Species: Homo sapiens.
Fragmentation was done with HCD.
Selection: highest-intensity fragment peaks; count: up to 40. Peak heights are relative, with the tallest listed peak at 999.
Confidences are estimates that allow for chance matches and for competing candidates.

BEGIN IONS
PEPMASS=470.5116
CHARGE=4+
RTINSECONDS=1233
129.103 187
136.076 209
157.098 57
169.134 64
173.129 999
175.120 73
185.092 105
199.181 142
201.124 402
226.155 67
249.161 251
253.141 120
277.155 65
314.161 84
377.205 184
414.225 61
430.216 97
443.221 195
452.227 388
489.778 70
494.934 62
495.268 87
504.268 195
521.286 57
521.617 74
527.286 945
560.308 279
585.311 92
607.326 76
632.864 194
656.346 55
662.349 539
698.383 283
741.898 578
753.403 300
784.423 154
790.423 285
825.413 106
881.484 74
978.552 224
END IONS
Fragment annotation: y1 +R (175.12); y5 (585.31); y6 +A (656.35); y7 +P (753.40); y7(2+) (377.21); y9 +PK (978.55); y9(2+) (489.78); y12(2+) +GTK (632.86); y13(2+) +M (698.38); y14(2+) +S (741.90); y14(3+) (494.93); y15(2+) +P (790.42); y15(3+) (527.29); y16(3+) +V (560.31); b2 +TV (201.12); a2 (173.13); PS-28 internal (157.10); PS internal (185.09); KP internal (226.16); y14(3+) isotope (495.27)
Potential peptides:
1) TVVPSMGTKPKPAGQQPR (0.99)
Modifications: none
Formula: C81H139N25O24S
Explained intensity: 63%
Protein match: Apoptosis-stimulating of p53 protein 2 (TP53BP2, Q13625)
Position in protein: 535-552
Species: Homo sapiens
Measured neutral mass: 1878.017 Da
Stretches of unproven order: T1-V2, G7-K9, P10-K11, G14-P17